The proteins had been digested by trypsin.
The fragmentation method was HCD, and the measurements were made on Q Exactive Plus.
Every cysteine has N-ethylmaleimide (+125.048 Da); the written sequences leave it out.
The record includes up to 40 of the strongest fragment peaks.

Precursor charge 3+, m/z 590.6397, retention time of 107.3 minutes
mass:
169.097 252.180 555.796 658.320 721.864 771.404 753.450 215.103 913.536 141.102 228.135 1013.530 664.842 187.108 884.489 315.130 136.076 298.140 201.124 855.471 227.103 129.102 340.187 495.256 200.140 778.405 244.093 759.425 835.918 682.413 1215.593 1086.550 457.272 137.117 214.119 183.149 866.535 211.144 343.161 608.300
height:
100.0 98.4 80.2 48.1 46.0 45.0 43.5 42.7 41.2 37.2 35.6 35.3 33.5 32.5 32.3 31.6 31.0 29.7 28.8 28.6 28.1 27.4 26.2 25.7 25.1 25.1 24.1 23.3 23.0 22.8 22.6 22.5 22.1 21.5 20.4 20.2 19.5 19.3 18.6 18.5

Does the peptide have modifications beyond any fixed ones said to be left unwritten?
Yes, report a heavy SILAC label on K14.

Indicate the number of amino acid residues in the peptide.
14 residues long.

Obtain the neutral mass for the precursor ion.
The expression (m/z − 1.00728) × 3 evaluates to 1768.897 Da.

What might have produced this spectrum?
VDINLECVHQIEPK[Label:13C(6)15N(2)] (0.99)

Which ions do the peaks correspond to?
252.18 → y2+
759.43 → y6+
1086.55 → y8+
1215.59 → y9+
608.30 → y9++
664.84 → y10++
721.86 → y11++
778.41 → y12++
835.92 → y13++
215.10 → b2+
137.12 → y1-H2O+
187.11 → a2+
340.19 → internal-IEP
343.16 → internal-DIN

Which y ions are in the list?
y2, y6, y8, y9, y10, y11, y12 and y13.

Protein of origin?
Peptide-N(4)-(N-acetyl-beta-glucosaminyl)asparagine amidase (Pngl, Q7KRR5), residues 2 to 15.

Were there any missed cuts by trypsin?
None.

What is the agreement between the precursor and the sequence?
The calculated value is m/z 590.6376, and the resulting error is +3.6 ppm.